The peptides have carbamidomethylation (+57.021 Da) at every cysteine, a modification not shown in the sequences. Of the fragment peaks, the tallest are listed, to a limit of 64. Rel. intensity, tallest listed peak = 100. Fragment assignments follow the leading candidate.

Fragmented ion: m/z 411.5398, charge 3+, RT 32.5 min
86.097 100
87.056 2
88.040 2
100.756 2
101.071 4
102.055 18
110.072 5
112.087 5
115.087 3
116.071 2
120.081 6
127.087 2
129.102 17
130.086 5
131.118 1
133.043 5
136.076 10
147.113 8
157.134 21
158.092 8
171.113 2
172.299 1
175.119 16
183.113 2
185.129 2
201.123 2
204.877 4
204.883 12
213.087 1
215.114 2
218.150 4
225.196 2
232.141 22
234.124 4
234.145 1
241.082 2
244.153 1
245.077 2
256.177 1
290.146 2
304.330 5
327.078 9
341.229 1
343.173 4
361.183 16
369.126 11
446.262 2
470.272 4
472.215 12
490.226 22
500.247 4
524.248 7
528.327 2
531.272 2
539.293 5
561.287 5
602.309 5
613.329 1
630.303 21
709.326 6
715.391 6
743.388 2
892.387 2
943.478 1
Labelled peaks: 86.097 immonium L/I; 102.055 immonium E; 112.087 immonium R-17; 133.043 immonium C(cam); 157.134 a_2; 158.092 y_1-17; 175.119 y_1; 185.129 b_2; 215.114 y_2-17; 232.141 y_2; 341.229 b_3; 343.173 y_3-18; 361.183 y_3; 470.272 b_4; 472.215 y_4-18; 490.226 y_4; 602.309 a_5; 630.303 b_5; 715.391 a_6; 743.388 b_6; 892.387 y_7
Possible sequences:
1. AIRECIEEGR: 0.99
Modifications: only the fixed ones | Elemental formula: C49H85N17O18S | Matched intensity: 63% | Bond coverage: 8 of 9 | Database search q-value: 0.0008 | Observed mass: 1231.598 Da

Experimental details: Proteins were subjected to digestion with trypsin. The instrument used was Q Exactive.